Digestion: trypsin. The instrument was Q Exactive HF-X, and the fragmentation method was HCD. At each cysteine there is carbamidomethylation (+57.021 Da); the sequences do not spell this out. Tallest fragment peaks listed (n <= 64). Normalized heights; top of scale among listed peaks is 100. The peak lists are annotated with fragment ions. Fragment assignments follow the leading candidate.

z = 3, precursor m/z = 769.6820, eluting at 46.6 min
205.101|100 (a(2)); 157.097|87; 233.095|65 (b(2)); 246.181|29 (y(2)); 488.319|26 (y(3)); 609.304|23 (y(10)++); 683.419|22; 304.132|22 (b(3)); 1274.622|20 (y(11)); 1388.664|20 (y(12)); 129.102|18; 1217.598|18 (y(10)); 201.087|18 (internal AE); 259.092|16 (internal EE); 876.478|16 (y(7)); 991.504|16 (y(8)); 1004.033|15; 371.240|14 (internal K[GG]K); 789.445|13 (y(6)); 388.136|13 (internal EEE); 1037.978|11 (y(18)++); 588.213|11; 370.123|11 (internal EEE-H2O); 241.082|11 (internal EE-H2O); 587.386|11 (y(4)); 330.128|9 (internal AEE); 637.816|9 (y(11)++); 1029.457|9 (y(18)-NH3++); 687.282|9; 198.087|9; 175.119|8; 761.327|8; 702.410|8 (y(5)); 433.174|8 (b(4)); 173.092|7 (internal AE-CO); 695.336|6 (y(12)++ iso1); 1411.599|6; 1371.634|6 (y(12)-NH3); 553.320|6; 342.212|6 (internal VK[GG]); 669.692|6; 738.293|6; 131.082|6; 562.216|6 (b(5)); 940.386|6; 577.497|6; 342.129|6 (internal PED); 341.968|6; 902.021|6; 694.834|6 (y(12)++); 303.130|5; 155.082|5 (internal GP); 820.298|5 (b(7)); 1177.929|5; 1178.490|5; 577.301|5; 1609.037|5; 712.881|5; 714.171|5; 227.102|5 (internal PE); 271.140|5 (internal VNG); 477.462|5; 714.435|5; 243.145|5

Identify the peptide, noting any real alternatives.
TMAEEEEVNGPEDSSDVK[GG]KV
Reliability: good
Also possible: TMAEEEEVNGPEDSSDVKK[GG]V [speculative]

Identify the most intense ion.
m/z 205.101 is identified as a(2), representing the first 2 residues (TM), charge 1+, minus CO.

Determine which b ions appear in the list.
b2, b3, b4, b5 and b7.

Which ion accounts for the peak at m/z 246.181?
m/z 246.181 is assigned as y(2), that is, the last 2 residues (KV), charge 1+.